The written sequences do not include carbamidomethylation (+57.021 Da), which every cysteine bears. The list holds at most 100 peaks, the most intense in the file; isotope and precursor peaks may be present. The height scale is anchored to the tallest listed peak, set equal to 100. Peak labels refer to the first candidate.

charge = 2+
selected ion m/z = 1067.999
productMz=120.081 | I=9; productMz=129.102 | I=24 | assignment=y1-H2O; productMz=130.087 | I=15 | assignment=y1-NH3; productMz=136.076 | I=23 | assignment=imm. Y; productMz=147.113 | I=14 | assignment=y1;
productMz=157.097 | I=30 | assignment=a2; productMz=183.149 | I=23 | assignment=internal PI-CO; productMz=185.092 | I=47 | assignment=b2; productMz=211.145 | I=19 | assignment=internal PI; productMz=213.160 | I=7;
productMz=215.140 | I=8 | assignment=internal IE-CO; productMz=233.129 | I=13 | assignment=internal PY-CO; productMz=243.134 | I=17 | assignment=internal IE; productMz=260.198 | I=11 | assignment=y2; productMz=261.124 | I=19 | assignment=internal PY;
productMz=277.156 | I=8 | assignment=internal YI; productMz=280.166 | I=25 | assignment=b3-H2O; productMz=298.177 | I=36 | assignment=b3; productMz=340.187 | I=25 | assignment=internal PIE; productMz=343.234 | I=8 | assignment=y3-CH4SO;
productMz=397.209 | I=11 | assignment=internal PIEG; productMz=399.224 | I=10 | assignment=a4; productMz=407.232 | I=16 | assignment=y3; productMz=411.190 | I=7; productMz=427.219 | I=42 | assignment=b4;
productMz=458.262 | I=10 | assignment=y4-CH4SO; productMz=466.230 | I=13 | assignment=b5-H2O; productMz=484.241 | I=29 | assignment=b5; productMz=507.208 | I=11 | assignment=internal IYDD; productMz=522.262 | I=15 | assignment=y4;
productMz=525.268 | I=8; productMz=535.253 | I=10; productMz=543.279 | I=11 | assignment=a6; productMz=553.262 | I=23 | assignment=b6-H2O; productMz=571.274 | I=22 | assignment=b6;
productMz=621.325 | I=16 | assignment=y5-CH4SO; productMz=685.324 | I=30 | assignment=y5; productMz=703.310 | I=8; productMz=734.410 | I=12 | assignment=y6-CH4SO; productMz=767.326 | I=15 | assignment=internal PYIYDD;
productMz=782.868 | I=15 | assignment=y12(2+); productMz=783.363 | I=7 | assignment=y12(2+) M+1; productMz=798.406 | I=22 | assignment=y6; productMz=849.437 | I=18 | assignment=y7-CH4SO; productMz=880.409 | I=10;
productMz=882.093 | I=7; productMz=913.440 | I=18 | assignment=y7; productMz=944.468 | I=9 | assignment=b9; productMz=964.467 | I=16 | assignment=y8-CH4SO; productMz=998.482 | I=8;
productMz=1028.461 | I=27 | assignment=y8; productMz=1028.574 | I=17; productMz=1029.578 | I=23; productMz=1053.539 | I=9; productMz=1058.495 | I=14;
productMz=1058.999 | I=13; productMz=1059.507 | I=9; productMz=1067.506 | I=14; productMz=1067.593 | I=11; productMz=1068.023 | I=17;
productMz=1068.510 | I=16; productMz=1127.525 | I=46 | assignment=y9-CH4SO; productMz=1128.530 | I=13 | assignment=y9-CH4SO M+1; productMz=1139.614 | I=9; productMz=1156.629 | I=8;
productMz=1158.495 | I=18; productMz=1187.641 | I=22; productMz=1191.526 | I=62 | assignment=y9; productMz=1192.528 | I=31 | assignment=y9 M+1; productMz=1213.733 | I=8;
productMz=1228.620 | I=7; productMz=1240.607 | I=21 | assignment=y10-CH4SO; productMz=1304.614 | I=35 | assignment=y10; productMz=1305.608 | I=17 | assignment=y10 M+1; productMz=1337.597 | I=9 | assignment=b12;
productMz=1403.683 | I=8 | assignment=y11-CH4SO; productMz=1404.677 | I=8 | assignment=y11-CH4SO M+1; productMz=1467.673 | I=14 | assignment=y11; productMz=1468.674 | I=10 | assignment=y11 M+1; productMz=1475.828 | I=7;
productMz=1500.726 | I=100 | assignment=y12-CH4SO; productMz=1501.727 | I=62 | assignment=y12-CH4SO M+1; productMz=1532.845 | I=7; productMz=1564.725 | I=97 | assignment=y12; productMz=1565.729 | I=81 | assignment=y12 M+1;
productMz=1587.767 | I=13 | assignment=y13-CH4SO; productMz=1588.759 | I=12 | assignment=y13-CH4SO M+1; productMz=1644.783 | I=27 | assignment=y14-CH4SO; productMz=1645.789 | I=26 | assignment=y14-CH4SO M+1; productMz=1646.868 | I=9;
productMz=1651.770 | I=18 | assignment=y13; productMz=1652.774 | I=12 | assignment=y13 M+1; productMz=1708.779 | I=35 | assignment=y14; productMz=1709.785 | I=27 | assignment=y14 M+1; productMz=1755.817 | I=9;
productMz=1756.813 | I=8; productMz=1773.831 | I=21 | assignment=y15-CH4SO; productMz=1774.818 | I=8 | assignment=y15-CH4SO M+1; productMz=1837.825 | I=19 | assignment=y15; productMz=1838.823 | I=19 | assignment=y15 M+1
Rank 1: SPIEGSPYIYDDIYDM(ox)IK (99%)
Mods: oxidation on M16 | Chemical formula: C97H143N19O33S | Theoretical neutral mass: 2133.9816 Da | Intensity explained: 83% | Bond coverage: 16 of 17 | Residues whose order the peaks leave open: S1-P2

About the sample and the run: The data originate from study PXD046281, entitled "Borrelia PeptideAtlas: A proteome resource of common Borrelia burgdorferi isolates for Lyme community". The analysed material came from Borreliella burgdorferi.